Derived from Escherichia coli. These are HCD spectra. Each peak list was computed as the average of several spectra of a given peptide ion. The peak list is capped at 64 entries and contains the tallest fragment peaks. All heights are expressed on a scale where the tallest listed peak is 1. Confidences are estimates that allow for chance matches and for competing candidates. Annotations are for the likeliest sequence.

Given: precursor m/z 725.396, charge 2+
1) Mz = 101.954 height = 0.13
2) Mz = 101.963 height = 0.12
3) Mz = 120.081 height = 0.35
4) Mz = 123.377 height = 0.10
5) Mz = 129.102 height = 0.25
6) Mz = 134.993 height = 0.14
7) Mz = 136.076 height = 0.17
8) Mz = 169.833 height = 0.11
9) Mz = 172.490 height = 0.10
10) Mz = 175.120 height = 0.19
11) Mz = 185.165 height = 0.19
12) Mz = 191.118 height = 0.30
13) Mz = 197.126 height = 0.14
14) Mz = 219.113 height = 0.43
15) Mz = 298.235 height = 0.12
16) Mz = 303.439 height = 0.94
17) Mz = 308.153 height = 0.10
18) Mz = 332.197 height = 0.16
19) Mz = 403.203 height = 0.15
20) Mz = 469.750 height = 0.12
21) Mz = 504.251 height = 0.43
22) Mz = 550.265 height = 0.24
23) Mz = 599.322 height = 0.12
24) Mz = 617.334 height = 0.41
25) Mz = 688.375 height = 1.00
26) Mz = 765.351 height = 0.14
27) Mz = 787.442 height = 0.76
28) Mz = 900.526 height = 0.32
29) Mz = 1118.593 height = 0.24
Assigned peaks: Imm-F (120.081); y1+ (175.120); a2+ (191.118); b2+ (219.113); b3+ (332.197); y3+ (403.203); y4+ (504.251); b4+ (550.265); y5-H2O+ (599.322); y5+ (617.334); y6+ (688.375); y7+ (787.442); y8+ (900.526); y9+ (1118.593)
Sequence: AFLW(diox)LVALTNNR
Estimated confidence: firm, 99%
Mods: dioxidation on W4 | Elemental formula: C67H104N18O18 | Theoretical neutral mass: 1448.7776 Da | Share of listed intensity explained: 64% | Taxon: Escherichia coli | Order not shown by the fragments: A1-F2